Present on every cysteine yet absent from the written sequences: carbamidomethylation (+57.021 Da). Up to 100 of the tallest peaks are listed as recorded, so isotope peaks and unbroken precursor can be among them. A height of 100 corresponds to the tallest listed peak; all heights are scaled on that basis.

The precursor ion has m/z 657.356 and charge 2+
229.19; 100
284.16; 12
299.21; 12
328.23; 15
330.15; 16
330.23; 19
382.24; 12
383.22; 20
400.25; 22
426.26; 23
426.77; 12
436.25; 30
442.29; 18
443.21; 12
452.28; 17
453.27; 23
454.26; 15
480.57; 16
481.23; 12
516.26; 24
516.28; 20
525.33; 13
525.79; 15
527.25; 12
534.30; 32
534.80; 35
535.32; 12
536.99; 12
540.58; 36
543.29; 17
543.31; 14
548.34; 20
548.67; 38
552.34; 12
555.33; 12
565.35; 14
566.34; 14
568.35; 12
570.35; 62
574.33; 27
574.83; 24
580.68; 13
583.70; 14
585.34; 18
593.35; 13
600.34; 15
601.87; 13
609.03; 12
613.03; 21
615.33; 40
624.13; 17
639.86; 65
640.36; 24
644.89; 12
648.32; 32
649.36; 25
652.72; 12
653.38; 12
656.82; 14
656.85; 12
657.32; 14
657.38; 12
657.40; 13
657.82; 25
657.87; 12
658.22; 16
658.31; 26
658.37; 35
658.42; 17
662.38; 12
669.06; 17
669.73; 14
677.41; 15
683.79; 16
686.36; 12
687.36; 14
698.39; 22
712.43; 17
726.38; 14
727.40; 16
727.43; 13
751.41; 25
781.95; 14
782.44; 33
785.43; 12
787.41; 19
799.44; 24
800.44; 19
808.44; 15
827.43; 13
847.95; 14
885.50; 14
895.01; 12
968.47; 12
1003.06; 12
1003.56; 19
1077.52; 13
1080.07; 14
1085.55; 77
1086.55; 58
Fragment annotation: 229.19: y2+ +PL; 330.23: y3+ +T; 299.21: b3+ +QAV; 400.25: b4+ +T; 570.35: b6+ +AV; 698.39: b7+ +Q; 799.44: b8+ +T; 1085.55: b11+ +ANT; 382.24: b4-H2O+; 383.22: b4-NH3+; 453.27: b5-H2O+; 552.34: b6-H2O+; 782.44: b8-NH3+; 648.32: parent-H2O++; 1086.55: b11+ isotope
Match: QAVTAVQTANTPL, 0.99
PTMs: none | Chemical formula: C56H96N16O20 | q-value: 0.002 | Source protein: Polypyrimidine tract-binding protein 2 (PTBP2, Q9UKA9) | Residues: 151-163 | Precursor neutral mass: 1312.697 Da

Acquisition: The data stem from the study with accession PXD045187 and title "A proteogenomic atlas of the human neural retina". Sample origin: Homo sapiens. The sample: material: neural retina; clinical group: healthy (no visual impairment). Cleavage enzyme: chymotrypsin. Instrument: timsTOF Pro 2. The fragment scans are low resolution (about ±0.5 m/z).